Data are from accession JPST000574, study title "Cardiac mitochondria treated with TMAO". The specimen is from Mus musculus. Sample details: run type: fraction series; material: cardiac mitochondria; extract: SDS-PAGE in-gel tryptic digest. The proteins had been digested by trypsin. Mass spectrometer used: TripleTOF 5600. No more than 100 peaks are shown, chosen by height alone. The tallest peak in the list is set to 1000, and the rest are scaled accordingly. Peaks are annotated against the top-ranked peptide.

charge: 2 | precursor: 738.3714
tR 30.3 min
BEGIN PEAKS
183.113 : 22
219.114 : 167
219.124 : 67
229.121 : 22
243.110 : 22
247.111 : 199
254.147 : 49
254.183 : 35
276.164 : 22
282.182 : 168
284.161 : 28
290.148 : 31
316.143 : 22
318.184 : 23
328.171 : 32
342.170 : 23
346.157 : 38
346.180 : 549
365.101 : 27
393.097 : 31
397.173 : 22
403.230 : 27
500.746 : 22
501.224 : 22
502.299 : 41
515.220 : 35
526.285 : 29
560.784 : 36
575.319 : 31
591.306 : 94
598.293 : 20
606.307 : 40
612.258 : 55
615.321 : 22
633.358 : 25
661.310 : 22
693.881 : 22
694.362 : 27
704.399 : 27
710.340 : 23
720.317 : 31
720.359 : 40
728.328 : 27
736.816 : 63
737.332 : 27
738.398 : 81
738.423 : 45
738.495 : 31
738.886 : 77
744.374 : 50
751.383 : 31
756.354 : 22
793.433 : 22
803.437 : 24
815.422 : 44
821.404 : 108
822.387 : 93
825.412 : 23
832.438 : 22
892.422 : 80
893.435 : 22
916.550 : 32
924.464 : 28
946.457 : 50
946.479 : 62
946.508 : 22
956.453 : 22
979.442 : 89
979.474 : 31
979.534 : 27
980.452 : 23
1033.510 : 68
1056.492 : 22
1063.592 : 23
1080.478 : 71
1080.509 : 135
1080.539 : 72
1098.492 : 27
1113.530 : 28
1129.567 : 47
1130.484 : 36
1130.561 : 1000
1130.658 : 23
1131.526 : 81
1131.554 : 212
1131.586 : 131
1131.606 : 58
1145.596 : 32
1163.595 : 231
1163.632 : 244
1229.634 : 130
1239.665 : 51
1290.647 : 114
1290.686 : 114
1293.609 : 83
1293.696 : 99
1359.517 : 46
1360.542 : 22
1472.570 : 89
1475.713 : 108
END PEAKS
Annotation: b2-CH4SO 183.113, a2 219.114, b2 247.111, b3-CH4SO 282.182, internal VPS 284.161, y2 290.148, a3 318.184, b3-H2O 328.171, b3 346.180, y3 403.230, y4 502.299, y11(2+) 615.321, b6 661.310, y8 946.479, y9 1033.510, b10-NH3 1056.492, y10-NH3 1113.530, y10 1130.561, y10 M+1 1131.554, y11 1229.634
Top candidate: M(ox)VVPSMANQVIDR
How sure: firm, 99%
Other candidates: nothing close
Modifications: oxidation on M1
Elemental formula: C61H106N18O20S2
Calculated mass: 1474.7272 Da
Precursor error: +0.7 ppm
Intensity explained: 41%
Backbone bonds with an ion: 8 of 12
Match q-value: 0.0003
Taxon: Mus musculus
Order taken from the database: M1-V2, A7-Q9, D12-R13